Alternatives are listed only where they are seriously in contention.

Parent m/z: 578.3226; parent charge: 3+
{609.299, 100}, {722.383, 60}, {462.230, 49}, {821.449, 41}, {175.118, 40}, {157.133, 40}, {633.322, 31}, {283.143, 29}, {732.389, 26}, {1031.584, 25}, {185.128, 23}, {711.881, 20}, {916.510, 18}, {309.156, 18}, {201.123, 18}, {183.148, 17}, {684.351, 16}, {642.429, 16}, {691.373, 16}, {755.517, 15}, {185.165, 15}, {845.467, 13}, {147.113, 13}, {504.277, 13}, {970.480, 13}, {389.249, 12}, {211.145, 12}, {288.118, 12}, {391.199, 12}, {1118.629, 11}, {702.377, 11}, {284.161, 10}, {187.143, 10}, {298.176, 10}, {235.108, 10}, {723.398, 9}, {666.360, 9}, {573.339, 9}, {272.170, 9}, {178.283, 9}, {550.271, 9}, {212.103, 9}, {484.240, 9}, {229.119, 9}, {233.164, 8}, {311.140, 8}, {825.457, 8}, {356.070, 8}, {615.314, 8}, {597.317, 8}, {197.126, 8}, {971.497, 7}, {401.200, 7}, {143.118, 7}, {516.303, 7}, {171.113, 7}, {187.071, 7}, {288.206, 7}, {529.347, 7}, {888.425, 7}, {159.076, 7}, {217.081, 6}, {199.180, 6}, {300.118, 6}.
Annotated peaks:
a_2 157.133
y_1 175.118
internal PI-CO 183.148
b_2 185.128
internal IS 201.123
internal PI 211.145
internal ES 217.081
internal ATN(deam) 288.118
internal ISP 298.176
y_3 391.199
b_4 401.200
y_4 462.230
b_5-H2O 484.240
y_9^2 516.303
b_6-H2O 597.317
y_5 609.299
b_7-H2O 684.351
b_7 702.377
y_6 722.383
y_7 821.449
y_8-H2O 916.510
y_9 1031.584
y_10 1118.629
Interpretation: ALESTISPIVIFATN(deam)R (0.98)
PTMs: deamidation on N15
Mass error: +3.0 ppm
Intensity explained: 54%
Bonds covered: 10 of 15
Order not shown by the fragments: A1-L2, E3-S4, T5-I6, P8-I9, T14-N15

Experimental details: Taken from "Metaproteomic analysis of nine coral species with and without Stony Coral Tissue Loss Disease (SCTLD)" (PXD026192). Sample details: organism: Dichocoenia stokesii; material: coral nubbin (tissue with skeleton). Protein cleavage by trypsin. Instrument: Orbitrap Fusion Lumos.